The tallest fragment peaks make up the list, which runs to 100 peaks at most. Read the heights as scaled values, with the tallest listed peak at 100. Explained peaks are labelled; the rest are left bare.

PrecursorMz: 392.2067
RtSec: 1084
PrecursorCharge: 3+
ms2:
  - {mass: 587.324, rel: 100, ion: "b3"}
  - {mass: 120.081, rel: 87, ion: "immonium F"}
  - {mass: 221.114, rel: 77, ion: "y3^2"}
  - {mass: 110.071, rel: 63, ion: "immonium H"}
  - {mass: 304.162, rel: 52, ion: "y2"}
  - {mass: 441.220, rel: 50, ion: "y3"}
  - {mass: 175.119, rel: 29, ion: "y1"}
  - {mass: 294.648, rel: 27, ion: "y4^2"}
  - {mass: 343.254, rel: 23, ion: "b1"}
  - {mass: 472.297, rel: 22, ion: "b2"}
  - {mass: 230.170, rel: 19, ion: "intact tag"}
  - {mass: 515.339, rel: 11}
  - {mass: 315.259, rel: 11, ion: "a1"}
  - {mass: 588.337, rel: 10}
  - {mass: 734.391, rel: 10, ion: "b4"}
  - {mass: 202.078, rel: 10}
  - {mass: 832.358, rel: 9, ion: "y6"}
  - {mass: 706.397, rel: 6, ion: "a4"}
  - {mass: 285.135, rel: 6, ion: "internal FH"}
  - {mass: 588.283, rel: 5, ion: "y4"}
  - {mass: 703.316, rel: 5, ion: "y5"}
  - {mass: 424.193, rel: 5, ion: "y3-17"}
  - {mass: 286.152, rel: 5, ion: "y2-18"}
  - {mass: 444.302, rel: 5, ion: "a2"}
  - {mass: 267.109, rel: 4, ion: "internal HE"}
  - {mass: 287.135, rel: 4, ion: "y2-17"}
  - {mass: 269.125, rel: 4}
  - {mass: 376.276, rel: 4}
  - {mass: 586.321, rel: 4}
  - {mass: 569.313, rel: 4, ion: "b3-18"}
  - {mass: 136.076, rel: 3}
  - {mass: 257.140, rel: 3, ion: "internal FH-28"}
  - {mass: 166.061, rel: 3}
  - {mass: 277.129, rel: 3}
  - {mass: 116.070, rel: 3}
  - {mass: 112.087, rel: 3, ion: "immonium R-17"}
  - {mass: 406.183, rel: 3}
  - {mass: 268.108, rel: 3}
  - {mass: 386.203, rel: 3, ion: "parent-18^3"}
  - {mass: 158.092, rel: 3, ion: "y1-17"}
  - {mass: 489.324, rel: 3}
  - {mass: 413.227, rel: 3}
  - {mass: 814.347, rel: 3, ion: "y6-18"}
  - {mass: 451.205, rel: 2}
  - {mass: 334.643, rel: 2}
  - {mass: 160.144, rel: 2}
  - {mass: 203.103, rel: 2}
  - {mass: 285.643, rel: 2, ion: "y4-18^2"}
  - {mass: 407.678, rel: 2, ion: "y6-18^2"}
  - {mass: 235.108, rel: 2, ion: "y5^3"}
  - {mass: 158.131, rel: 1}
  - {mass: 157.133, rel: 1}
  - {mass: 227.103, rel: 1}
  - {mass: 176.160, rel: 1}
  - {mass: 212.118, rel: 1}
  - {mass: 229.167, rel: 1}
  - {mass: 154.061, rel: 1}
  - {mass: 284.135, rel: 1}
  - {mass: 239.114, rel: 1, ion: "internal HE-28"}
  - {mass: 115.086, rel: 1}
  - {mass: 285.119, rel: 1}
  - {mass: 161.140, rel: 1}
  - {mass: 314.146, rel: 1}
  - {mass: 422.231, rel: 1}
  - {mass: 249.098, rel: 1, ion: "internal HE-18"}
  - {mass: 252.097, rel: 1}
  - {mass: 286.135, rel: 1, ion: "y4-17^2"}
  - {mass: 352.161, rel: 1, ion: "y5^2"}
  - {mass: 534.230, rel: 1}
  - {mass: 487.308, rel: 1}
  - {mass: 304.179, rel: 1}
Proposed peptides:
* (+229.16)-IEDFHER | 0.99
Formula: C49[13C]4H80N13[15N]O16 | Precursor mass error: +0.1 ppm | Explained intensity: 87% | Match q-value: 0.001 | Residues the ladder does not order: none

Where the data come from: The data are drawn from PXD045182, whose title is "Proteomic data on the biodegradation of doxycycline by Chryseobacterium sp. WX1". Derived from Chryseobacterium sp. P567. Protein digestion was performed with trypsin. For these measurements the instrument was Orbitrap Exploris 480 and fragmentation was done by HCD.